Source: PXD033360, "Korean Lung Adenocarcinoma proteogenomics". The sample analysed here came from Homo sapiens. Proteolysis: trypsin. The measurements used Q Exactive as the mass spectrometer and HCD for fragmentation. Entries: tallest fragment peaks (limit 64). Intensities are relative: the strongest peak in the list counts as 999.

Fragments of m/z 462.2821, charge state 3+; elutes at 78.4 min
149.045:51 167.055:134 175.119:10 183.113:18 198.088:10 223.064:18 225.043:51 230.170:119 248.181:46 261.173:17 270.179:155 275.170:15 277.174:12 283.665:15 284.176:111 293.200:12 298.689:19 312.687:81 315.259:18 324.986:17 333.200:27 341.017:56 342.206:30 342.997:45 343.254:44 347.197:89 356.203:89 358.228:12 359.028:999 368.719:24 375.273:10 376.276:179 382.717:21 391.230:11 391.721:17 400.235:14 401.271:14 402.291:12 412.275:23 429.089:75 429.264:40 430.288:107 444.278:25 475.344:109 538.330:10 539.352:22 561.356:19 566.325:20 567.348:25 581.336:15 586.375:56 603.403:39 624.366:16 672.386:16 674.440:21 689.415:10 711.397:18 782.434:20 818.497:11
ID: (tmt)-LSHGSAQVK(tmt)
Conf.: 99%
Calculated mass: 1383.8240 Da; Error: +0.3 ppm; Share of listed intensity explained: 38%; Bond coverage: 8 of 8
Peak annotations: 376.276 y1, 475.344 y2, 603.403 y3, 674.440 y4, 818.497 y6, 343.254 b1, 430.288 b2, 567.348 b3, 284.176 b3(2+), 624.366 b4, 312.687 b4(2+), 711.397 b5, 356.203 b5(2+), 782.434 b6, 391.721 b6(2+), 586.375 y3-NH3, 412.275 b2-H2O, 275.170 b3-H2O(2+), 347.197 b5-H2O(2+), 382.717 b6-H2O(2+), 315.259 a1, 402.291 a2, 539.352 a3, 230.170 cleaved tag